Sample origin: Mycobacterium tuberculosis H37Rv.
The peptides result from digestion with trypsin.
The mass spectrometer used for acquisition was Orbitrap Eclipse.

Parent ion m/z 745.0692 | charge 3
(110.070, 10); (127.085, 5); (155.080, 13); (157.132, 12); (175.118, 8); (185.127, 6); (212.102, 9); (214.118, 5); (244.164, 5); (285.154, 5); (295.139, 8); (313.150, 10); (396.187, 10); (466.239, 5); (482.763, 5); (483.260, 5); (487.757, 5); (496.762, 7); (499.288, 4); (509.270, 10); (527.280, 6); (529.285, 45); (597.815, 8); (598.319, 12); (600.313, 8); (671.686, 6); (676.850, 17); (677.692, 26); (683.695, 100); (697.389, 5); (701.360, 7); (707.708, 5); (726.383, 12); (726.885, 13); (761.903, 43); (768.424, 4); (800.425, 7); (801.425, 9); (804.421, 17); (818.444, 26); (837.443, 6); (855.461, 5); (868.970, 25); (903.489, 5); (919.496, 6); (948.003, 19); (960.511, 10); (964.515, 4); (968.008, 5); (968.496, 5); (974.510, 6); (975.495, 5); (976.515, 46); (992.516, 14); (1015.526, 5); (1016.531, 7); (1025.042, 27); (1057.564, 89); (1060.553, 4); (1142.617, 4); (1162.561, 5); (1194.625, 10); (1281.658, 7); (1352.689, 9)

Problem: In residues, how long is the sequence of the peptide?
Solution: A total of 23 residues.

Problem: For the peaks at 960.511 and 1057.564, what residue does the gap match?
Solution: Gap of 97.053 observed, consistent with residue mass 97.053 for proline (P).

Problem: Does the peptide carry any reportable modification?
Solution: No, nothing to report.

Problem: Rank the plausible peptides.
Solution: LAPGGTTIAVASHPGVSNTEVVR (confidence 99%)

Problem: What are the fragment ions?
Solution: 110.070 is imm H, 127.085 is internal PG-28, 155.080 is internal PG, 157.132 is a2, 175.118 is y1, 185.127 is b2, 212.102 is internal PGG, 313.150 is internal PGGT, 527.280 is internal PGGTTI, 529.285 is y10^2+, 597.815 is y11^2+, 598.319 is b7, 676.850 is y13^2+, 683.695 is y21^3+, 726.383 is y14^2+, 726.885 is y14^2+ isotope, 761.903 is y15^2+, 804.421 is y7, 818.444 is y16^2+, 868.970 is y17^2+, 903.489 is y8, 919.496 is y18^2+, 948.003 is y19^2+, 960.511 is y9, 968.008 is y20-17^2+, 976.515 is y20^2+, 1016.531 is y21-17^2+, 1025.042 is y21^2+, 1057.564 is y10, 1060.553 is y22^2+, 1194.625 is y11, 1281.658 is y12, 1352.689 is y13
Probable second peptide in the scan: GGVIM(+15.99)DVVTPEQAR, charge 2, m/z 744.38; its peaks: 214.118 is b3, 600.313 is y5, 701.360 is y6, 800.425 is y7